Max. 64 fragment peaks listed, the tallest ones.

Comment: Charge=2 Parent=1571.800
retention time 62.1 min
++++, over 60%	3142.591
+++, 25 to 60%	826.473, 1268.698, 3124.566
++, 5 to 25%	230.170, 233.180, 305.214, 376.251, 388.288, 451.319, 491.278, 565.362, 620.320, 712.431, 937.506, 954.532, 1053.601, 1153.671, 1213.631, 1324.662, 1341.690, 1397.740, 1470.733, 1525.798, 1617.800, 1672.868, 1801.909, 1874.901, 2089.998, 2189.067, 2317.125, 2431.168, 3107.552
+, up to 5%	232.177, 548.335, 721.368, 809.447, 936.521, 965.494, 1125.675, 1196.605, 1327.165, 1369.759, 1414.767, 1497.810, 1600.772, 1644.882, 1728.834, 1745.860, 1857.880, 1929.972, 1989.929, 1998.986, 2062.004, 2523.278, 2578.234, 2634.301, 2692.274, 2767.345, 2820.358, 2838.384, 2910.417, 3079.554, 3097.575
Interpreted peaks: y_1 +K[TMTpro] 451.319, y_2 +N 565.362, y_3 +F 712.431, y_4 +N 826.473, y_5 +Q 954.532, y_6 +V 1053.601, y_7 +C[Carbamidomethyl] 1213.631, y_8 +Q 1341.690, y_9 +E 1470.733, y_10 +F 1617.800, y_11 +Q 1745.860, y_12 +E 1874.901, y_13 +D 1989.929, y_15 +TK[TMTpro] 2523.278, y_17 +DE 2767.345, b_1 +[TMTpro]-A 376.251, b_2 +D 491.278, b_3 +E 620.320, b_4 +T 721.368, b_5 +K[TMTpro] 1153.671, b_6 +D 1268.698, b_7 +E 1397.740, b_8 +Q 1525.798, b_9 +F 1672.868, b_10 +E 1801.909, b_11 +Q 1929.972, b_11^2 965.494, b_12 +C[Carbamidomethyl] 2089.998, b_13 +V 2189.067, b_14 +Q 2317.125, b_15 +N 2431.168, b_16 +F 2578.234, b_17 +N 2692.274, y_2-NH3 548.335, y_4-NH3 809.447, y_5-NH3 937.506, y_7-NH3 1196.605, y_8-NH3 1324.662, y_10-NH3 1600.772, y_11-NH3 1728.834, y_12-NH3 1857.880, y_16-H2O 2634.301, a_5 1125.675, a_8 1497.810, a_9 1644.882, a_12 2062.004, precursor 3142.591, whole tag 305.214
Top candidate: [TMTpro]-ADETK[TMTpro]DEQFEQC[Carbamidomethyl]VQNFNK[TMTpro] (0.99)
PTMs: a TMTpro tag on the N-terminus, a TMTpro tag on K5, carbamidomethylation on C12 and a TMTpro tag on K18
Chemical formula: C117[13C]21H215N29[15N]6O45S
Share of listed intensity explained: 82%
Bond coverage: 17 of 17
Protein match: Myc box-dependent-interacting protein 1 (Bin1, O08839)
Species: Rattus norvegicus
Observed mass: 3141.585 Da

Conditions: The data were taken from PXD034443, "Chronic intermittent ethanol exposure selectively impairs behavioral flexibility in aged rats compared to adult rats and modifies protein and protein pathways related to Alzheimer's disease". The sample is from Rattus norvegicus. Conditions of this sample: material: hippocampus; time: aged (70 weeks old at start); tmt mix: ethanol gavage and water gavage rats; fraction: 19. Protease: trypsin. The instrument in this experiment was Q Exactive HF.